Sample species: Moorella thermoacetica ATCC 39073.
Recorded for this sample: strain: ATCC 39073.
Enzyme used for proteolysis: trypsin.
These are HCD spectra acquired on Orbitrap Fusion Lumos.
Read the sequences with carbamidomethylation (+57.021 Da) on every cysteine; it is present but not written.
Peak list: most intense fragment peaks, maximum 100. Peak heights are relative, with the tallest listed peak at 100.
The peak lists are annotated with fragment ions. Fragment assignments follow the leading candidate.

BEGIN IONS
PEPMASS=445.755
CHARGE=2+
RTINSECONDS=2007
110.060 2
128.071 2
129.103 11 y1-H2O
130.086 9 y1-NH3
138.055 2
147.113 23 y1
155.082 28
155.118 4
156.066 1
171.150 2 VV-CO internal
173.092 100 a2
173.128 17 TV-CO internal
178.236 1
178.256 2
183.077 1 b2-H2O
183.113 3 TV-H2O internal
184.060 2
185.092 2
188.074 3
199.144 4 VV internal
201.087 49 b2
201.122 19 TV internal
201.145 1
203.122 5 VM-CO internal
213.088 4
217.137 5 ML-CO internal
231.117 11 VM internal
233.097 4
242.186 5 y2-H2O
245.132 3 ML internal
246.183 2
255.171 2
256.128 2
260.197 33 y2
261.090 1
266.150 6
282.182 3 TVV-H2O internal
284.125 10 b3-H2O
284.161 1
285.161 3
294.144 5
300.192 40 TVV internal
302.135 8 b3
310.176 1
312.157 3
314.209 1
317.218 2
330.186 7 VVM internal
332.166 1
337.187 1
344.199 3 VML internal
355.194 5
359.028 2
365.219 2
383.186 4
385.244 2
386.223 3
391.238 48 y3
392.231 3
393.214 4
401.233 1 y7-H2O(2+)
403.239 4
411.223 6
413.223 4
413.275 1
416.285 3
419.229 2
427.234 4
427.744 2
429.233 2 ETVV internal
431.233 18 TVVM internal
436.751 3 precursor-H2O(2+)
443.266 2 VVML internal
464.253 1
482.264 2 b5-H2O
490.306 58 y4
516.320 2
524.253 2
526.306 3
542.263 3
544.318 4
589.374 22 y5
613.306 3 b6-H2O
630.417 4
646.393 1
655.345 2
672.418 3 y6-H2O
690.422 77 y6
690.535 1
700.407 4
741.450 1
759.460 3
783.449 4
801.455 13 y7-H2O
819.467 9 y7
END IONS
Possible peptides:
* AETVVMLK, probability 99%
Molecular formula: C39H71N9O12S | Theoretical neutral mass: 889.4943 Da | Explained intensity: 78% | Neutral mass: 889.495 Da | Order not shown by the fragments: none